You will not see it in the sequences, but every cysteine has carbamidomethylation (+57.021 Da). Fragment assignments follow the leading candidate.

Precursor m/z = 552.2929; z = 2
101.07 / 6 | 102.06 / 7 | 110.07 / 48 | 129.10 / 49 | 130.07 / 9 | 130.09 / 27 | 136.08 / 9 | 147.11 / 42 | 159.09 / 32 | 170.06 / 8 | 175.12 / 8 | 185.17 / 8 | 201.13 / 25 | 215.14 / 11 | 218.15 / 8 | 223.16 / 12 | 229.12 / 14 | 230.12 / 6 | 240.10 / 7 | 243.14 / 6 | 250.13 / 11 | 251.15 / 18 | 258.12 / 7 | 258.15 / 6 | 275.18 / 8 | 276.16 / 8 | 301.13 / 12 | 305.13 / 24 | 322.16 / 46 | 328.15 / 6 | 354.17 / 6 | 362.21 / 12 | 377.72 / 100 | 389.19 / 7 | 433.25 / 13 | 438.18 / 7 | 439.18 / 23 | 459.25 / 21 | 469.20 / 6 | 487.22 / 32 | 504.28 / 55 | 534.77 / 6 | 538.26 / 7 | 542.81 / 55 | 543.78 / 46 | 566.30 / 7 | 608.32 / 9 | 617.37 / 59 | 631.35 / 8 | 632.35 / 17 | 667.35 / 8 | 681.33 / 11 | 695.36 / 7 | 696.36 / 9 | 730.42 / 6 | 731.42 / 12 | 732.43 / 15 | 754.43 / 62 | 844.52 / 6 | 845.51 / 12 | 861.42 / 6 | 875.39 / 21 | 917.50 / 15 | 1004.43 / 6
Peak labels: y8^2+ at 377.72, y8 at 754.43, y7 at 617.37, y6 at 504.28, y1-18 at 129.10, Imm-H at 110.07, precursor-17^2+ at 543.78, a2 at 322.16, y1 at 147.11, Imm-W at 159.09, b3 at 487.22, y1-17 at 130.09, y2-17 at 201.13, y9^2+ at 459.25, int HL at 251.15, y9 at 917.50, y5 at 433.25, int YH at 301.13, int HL-28 at 223.16, y4 at 362.21, Imm-Y at 136.08, y3 at 275.18, y2 at 218.15, y3-17 at 258.15, int AAS at 230.12, b3-18 at 469.20
Top candidate: WYHLAASGAK
Probability correct: 0.99
Formula: C52H74N14O13 | Calculated monoisotopic mass: 1102.5560 Da | Share of listed intensity explained: 65% | Bond coverage: 9 of 9 | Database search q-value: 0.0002

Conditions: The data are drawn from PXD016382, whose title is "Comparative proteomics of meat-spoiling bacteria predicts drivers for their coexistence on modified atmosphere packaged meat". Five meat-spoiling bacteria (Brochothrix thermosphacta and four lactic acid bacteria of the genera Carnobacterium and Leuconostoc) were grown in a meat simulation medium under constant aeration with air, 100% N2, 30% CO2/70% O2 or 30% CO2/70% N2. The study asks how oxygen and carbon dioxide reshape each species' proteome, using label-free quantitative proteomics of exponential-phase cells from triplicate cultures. The digest was prepared with trypsin. MS instrument: Q Exactive HF-X | fragmentation: HCD.